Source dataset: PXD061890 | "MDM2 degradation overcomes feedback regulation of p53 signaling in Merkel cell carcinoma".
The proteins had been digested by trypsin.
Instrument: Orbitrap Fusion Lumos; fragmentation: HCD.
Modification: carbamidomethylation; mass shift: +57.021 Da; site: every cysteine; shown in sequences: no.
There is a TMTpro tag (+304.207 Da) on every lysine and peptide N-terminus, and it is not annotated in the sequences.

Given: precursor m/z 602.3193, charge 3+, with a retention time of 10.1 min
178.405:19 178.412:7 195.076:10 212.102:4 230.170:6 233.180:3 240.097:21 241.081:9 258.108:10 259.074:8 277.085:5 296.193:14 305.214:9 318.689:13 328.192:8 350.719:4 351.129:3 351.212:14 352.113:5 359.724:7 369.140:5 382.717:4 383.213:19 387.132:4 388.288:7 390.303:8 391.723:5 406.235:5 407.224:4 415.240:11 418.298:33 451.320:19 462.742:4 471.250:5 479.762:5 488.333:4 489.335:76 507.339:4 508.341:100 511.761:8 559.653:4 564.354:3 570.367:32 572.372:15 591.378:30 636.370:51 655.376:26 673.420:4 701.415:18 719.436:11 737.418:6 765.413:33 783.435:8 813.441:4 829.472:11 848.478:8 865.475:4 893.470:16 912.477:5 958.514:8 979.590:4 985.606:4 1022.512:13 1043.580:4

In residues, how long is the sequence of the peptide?
The peptide is 10 residues long.

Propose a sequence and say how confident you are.
LAM(ox)EQEQM(ox)GK
Assignment confidence: firm

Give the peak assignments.
int EQ-H2O at 240.097, int EQ at 258.108, int M(ox)E-H2O at 259.074, int M(ox)E at 277.085, y3-CH4SO²⁺ at 296.193, cleaved tag at 305.214, y3²⁺ at 328.192, a1 at 390.303, b1 at 418.298, y1 at 451.320, b2 at 489.335, y2 at 508.341, y6-H2O²⁺ at 511.761, b3-CH4SO at 572.372, y3-CH4SO at 591.378, b3 at 636.370, y3 at 655.376, b4-CH4SO at 701.415, y4-CH4SO at 719.436, a4 at 737.418, b4 at 765.413, y4 at 783.435, b5-CH4SO at 829.472, y5-CH4SO at 848.478, a5 at 865.475, b5 at 893.470, y5 at 912.477, b6-CH4SO at 958.514, b6 at 1022.512

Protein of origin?
pre-mRNA 3' end processing protein WDR33 (WDR33, Q9C0J8), residues 452 to 461.